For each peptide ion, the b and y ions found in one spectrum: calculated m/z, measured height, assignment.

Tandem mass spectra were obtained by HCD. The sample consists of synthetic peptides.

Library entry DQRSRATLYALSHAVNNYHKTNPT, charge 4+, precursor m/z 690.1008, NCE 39
120.066|155 y1,
217.118|1000 y2,
244.093|59 b2,
331.161|41 y3,
500.595|115 b13^3+,
524.274|195 b14^3+,
546.283|93 b9^2+,
557.297|51 b15^3+,
560.304|59 y5,
581.802|323 b10^2+,
595.311|119 b16^3+,
633.326|71 b17^3+,
638.344|324 b11^2+,
681.860|964 b12^2+,
697.363|60 y6,
750.389|146 b13^2+,
785.908|68 b14^2+,
798.400|67 y14^2+,
835.442|58 b15^2+,
892.464|66 b16^2+,
949.485|160 b17^2+,
1162.596|125 b10

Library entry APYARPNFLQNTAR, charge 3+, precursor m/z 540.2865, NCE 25
169.097|93 b2,
175.119|5 y1,
246.156|5 y2,
295.156|14 y5^2+,
332.160|20 b3,
347.204|5 y3,
351.698|12 y6^2+,
459.235|45 b8^2+,
461.247|72 y4,
515.777|45 b9^2+,
530.780|4 y9^2+,
559.299|11 b5,
579.806|24 b10^2+,
589.305|156 y5,
608.831|31 y10^2+,
644.349|280 y11^2+,
702.389|22 y6,
725.881|1000 y12^2+,
770.394|4 b7,
774.408|257 y13^2+,
917.463|36 b8,
1030.547|14 b9,
1060.553|7 y9

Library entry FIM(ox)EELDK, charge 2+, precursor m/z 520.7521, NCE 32
147.113|130 y1,
261.160|252 b2,
262.140|180 y2,
375.224|177 y3,
390.676|52 y6^2+,
408.195|84 b3,
447.218|186 y7^2+,
504.266|153 y4,
537.238|19 b4,
633.309|283 y5,
666.280|19 b5,
780.344|1000 y6,
893.428|150 y7

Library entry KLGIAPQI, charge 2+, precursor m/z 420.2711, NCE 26
132.102|375 y1,
242.186|20 b2,
260.160|39 y2,
290.694|62 b6^2+,
299.208|141 b3,
354.724|31 b7^2+,
357.213|217 y3,
412.292|120 b4,
428.250|76 y4,
483.329|1000 b5,
580.382|194 b6,
708.440|586 b7

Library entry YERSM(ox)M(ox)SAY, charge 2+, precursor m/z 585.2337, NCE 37
182.081|1000 y1,
253.118|213 y2,
293.113|132 b2,
342.145|336 b5^2+,
415.662|159 b6^2+,
449.214|142 b3,
459.178|84 b7^2+,
536.246|87 b4,
683.282|501 b5,
830.317|105 b6,
917.349|127 b7,
988.386|139 b8

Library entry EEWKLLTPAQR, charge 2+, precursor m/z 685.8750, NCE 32
175.119|430 y1,
259.092|125 b2,
303.178|56 y2,
445.172|75 b3,
463.793|90 y8^2+,
471.267|296 y4,
556.832|136 y9^2+,
572.315|379 y5,
685.399|1000 y6,
798.483|801 y7,
926.578|208 y8,
1112.657|60 y9

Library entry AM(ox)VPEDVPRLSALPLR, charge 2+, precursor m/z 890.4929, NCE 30
175.119|180 y1,
219.080|119 b2,
318.148|47 b3,
385.256|78 y3,
511.827|125 y9^2+,
561.361|1000 y10^2+,
618.875|153 y11^2+,
659.271|36 b6,
731.922|183 y13^2+,
781.457|35 y14^2+,
1022.647|31 y9,
1395.730|27 b13

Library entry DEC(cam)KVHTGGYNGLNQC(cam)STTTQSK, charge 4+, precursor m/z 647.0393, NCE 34
147.113|201 y1,
234.145|205 y2,
245.077|238 b2,
362.203|136 y3,
405.107|145 b3,
463.251|303 y4,
492.714|92 b9^2+,
558.583|70 b15^3+,
564.299|453 y5,
574.245|211 b10^2+,
631.267|125 b11^2+,
632.271|312 b5,
659.778|433 b12^2+,
665.346|503 y6,
708.302|86 b19^3+,
716.320|231 b13^2+,
719.833|70 y13^2+,
752.378|1000 y7,
769.330|106 b6,
801.365|216 y14^2+,
837.370|135 b15^2+,
912.409|540 y8,
1147.484|76 b10

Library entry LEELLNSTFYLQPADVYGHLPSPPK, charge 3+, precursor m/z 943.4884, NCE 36
147.113|33 y1,
243.134|1000 b2,
244.166|168 y2,
341.218|738 y3,
372.177|692 b3,
428.250|63 y4,
485.261|147 b4,
498.269|26 y9^2+,
525.303|349 y5,
598.345|22 b5,
638.387|160 y6,
689.362|91 y13^2+,
753.391|14 y14^2+,
775.446|55 y7,
832.468|143 y8,
995.531|143 y9,
1094.599|96 y10,
1209.626|57 y11,
1210.599|29 b10,
1280.663|48 y12,
1377.716|428 y13,
1505.775|18 y14,
1618.859|29 y15,
1619.832|25 b14

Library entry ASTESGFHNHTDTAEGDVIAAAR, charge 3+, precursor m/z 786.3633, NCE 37
159.076|392 b2,
175.119|750 y1,
246.156|128 y2,
260.124|96 b3,
317.193|258 y3,
388.230|625 y4,
389.167|92 b4,
501.314|584 y5,
600.383|1000 y6,
642.766|100 b12^2+,
680.289|92 b7,
693.289|93 b13^2+,
715.410|194 y7,
772.431|999 y8,
879.354|89 b17^2+,
901.474|694 y9,
941.446|68 y18^2+,
972.511|462 y10,
984.962|95 y19^2+,
1073.559|480 y11,
1188.585|341 y12,
1289.633|346 y13,
1426.692|188 y14,
1540.735|124 y15

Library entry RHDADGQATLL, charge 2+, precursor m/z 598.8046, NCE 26
132.102|41 y1,
245.186|336 y2,
294.167|28 b2,
326.644|9 b6^2+,
346.234|62 y3,
390.673|303 b7^2+,
409.194|44 b3,
417.271|29 y4,
426.191|651 b8^2+,
476.715|1000 b9^2+,
480.231|37 b4,
533.257|223 b10^2+,
595.258|109 b5,
652.280|46 b6,
780.338|217 b7,
851.375|410 b8,
952.423|660 b9,
1065.507|112 b10